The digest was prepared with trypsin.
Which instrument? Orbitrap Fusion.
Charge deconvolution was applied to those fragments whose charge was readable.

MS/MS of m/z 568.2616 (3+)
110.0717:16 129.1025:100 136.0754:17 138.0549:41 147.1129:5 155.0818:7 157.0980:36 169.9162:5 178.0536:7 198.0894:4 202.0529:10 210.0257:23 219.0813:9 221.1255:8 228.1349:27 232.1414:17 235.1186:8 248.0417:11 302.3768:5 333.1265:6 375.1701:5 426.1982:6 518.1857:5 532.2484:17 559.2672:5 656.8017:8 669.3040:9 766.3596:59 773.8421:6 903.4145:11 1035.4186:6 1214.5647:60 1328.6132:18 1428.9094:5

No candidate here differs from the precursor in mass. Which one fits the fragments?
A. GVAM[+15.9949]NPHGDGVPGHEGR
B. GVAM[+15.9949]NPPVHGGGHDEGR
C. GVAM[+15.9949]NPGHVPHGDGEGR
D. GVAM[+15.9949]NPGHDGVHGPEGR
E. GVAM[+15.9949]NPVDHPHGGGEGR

GVAM[+15.9949]NPVDHPHGGGEGR, candidate E.

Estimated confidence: 99%
Marked peaks:
y2 +GR: 232.1414
y6: 532.2484
y7 +H: 669.3040
y8 +P: 766.3596
y9 +H: 903.4145
y11(2+) +VD: 559.2672
y12 +P: 1214.5647
y13 +N: 1328.6132
y15(2+) +AM[+15.9949]: 773.8421
b2 +GV: 157.0980
b3 +A: 228.1349
b4 +M[+15.9949]: 375.1701
a2: 129.1025
internal AM[+15.9949]: 219.0813
internal HP: 235.1186
internal NPVD: 426.1982
imm H: 110.0717